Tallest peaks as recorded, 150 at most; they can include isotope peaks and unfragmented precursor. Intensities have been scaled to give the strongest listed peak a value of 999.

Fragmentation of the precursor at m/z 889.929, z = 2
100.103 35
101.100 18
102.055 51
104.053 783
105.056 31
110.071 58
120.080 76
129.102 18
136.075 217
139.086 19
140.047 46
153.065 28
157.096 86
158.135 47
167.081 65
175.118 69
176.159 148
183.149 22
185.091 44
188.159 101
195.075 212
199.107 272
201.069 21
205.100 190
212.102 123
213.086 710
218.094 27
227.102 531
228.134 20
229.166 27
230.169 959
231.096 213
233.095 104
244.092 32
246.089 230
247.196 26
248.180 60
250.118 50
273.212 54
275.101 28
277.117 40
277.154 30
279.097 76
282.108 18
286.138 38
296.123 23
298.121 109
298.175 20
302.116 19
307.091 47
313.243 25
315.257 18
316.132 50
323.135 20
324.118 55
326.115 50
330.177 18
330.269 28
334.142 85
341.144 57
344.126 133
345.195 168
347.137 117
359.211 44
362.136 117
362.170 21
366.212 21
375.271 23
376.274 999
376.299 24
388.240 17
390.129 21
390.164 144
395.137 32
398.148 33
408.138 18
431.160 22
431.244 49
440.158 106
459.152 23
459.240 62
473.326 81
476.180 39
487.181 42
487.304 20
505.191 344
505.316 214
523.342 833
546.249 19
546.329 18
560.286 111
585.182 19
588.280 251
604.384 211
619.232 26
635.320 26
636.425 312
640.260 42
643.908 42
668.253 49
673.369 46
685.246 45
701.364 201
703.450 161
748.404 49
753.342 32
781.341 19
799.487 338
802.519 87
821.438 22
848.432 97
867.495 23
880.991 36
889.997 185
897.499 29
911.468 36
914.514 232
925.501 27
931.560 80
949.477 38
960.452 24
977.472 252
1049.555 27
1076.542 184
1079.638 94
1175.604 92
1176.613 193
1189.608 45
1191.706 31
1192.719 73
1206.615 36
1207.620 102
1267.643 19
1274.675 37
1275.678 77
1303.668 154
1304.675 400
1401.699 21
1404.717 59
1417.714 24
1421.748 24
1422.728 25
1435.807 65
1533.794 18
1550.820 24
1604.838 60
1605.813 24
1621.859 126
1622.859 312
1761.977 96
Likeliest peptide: [Acetyl]-STMNPEYDYLFK[TMT6plex] (confidence 99%)
PTMs: acetylation on the N-terminus and a TMT 6/10/11-plex tag on K12
Calculated monoisotopic mass: 1777.8436 Da
Share of listed intensity explained: 45%
Bonds covered: 9 of 11
Organism: Nematostella vectensis
Measured neutral mass: 1777.843 Da
Residues the ladder does not order: S1-T2, E6-Y7
Labelled peaks:
a_1	102.06
imm(M)	104.05
imm(M) isotope	105.06
imm(F)	120.08
imm(Y)	136.08
b_2-H2O	213.09
cleaved tag	230.17
b_2	231.10
int NPE-H2O	323.14
a_3	334.14
int NPE	341.14
b_3-H2O	344.13
int TMN	347.14
b_3	362.14
y_1	376.27
int EYD-H2O	390.13
int PEY	390.16
int EYD	408.14
b_4-NH3	459.15
b_4	476.18
int PEYD	505.19
y_2	523.34
y_3	636.43
int PEYDY	668.25
b_6-NH3	685.25
int PEYDYL	781.34
y_4	799.49
y_5	914.51
y_7	1206.62
y_8	1303.67
y_9	1417.71

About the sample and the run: Material from Nematostella vectensis was analysed. Sample details: material: decellularized mesoglea (extracellular matrix). Peptides were generated by digestion with trypsin. Instrument used: Q Exactive.